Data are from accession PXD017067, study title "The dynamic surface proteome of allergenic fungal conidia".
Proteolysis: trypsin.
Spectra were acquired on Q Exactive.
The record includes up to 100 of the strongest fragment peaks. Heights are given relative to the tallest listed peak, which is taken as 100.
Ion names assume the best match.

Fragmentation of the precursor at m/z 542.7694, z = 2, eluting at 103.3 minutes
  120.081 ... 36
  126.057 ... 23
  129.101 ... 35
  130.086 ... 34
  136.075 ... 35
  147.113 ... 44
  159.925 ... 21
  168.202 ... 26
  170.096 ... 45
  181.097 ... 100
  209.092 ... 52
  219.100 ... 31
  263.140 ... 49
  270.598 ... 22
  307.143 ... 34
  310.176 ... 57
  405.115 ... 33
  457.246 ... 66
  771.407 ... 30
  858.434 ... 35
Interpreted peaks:
y1 +K: 147.113
y2 +Y: 310.176
y3 +F: 457.246
y7: 771.407
y8 +S: 858.434
y1-H2O: 129.101
y1-NH3: 130.086
b2-H2O: 209.092
imm(F): 120.081
imm(Y): 136.075
Match: EPSGSGIFYK [very strong, 99%]
Modified residues: none; Calculated monoisotopic mass: 1083.5237 Da; Matched intensity: 52%; Backbone bonds with an ion: 5 of 9; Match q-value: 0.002; From protein: Allergen Asp f 4 (AFUA_2G03830, O60024); Termini: one end was not made by the enzyme; Order taken from the database: E1-P2, G4-I7